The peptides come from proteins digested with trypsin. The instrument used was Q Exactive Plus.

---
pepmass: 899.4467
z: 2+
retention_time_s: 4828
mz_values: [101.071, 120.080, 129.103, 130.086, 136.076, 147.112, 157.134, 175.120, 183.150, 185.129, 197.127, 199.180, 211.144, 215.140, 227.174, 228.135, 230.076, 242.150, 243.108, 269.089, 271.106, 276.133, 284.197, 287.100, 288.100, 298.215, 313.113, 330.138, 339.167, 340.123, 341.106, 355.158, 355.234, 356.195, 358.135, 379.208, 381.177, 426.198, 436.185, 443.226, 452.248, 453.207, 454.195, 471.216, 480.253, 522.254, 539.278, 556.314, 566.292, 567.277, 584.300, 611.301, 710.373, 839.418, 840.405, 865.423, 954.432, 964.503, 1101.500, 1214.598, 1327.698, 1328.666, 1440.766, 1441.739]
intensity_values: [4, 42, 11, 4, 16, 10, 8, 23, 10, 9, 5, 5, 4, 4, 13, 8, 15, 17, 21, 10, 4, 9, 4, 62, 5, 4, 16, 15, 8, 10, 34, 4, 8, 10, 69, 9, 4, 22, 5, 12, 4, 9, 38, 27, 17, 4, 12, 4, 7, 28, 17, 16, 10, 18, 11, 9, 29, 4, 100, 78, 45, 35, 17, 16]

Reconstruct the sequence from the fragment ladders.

The neutral mass is 1796.879 Da for the 2+ precursor at m/z 899.4467.

Reading the y ions from the C-terminus, with water plus a proton (19.018) as the start:
y1 175.120: +156.102 = R
y3 379.208: +204.088 = a mass that would fit F + G
y4 480.253: +101.045 = T
y5 611.301: +131.048 = M
y6 710.373: +99.072 = V
y7 839.418: +129.045 = E
y8 954.432: +115.014 = D
y9 1101.500: +147.068 = F
y10 1214.598: +113.098 = L/I
y11 1327.698: +113.100 = L/I
y12 1440.766: +113.068 = L/I
Step from the last y ion to MH+: 357.12 = a gap, left open

Starting from a proton (1.007), the b series reads from the N-terminus:
b2 230.076: +229.069 = a mass that would fit D + N
b3 287.100: +57.024 = G
b4 358.135: +71.035 = A
b5 471.216: +113.081 = L/I
b6 584.300: +113.084 = L/I

Together the steps give <gap 229.069>GALLLFDEVMT<gap 204.088>R, with each open stretch written as its mass. Leu and Ile weigh the same, so both are written L.

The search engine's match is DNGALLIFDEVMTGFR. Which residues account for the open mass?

- DN: calculated 229.070, observed 229.069
- GF: calculated 204.090, observed 204.088
Its calculated mass is 1796.877 Da, and the precursor gives 1796.879.

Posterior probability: 99%
Interpreted peaks: {"y1": 175.12, "y3": 379.21, "y4": 480.25, "y5": 611.30, "y6": 710.37, "y7": 839.42, "y8": 954.43, "y9": 1101.50, "y10": 1214.60, "y11": 1327.70, "y12": 1440.77, "b2": 230.08, "b3": 287.10, "b4": 358.14, "b5": 471.22, "b6": 584.30, "b3-H2O": 269.09, "b4-H2O": 340.12, "b4-NH3": 341.11, "b5-H2O": 453.21, "b5-NH3": 454.20, "b6-H2O": 566.29, "b6-NH3": 567.28, "a5": 443.23, "internal AL-CO": 157.13, "internal AL": 185.13, "internal LL-CO": 199.18, "internal LL": 227.17, "internal GAL": 242.15, "internal NGA": 243.11, "internal ALL": 298.22, "internal GALL": 355.23, "internal NGAL": 356.20, "imm. F": 120.08}